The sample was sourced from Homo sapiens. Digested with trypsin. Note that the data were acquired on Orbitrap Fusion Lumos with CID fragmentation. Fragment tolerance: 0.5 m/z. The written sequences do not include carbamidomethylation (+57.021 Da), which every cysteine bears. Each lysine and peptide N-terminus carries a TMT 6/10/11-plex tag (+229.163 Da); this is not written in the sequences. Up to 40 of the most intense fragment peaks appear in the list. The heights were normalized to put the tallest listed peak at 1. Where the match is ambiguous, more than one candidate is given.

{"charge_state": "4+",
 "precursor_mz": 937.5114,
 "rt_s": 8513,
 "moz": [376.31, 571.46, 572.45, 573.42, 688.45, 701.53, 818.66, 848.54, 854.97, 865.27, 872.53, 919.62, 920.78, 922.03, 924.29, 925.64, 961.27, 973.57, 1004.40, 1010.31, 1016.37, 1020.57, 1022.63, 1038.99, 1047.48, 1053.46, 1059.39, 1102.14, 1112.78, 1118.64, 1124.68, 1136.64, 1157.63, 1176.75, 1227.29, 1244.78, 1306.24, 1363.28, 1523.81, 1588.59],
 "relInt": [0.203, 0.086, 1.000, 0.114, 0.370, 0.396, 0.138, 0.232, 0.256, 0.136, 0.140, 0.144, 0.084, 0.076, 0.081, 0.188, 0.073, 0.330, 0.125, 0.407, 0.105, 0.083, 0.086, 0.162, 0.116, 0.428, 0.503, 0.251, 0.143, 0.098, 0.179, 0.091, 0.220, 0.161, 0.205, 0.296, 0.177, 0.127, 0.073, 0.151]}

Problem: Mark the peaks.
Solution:
y1: 376.31
y3: 572.45
y4: 701.53
y5: 848.54
y7: 1022.63
y8: 1136.64
y22+++: 925.64
b5: 688.45
b7: 872.53
b8: 973.57
b10: 1157.63
b13++: 854.97
b17++: 1038.99
b18++: 1112.78
b19++: 1176.75
b20++: 1227.29
b22++: 1306.24
b23++: 1363.28
b27++: 1588.59
y8-H2O: 1118.64
y3 13C: 573.42

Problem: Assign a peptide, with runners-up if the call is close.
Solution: GSVSQPSTPSPPKPTGIFQTSANSSFEPVK (99%)

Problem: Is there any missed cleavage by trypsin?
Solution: None present.

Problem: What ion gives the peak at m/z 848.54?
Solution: The ion y5 accounts for m/z 848.54: the last 5 residues (FEPVK), charge 1+.

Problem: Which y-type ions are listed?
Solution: y1, y3, y4, y5, y7, y8 and y22.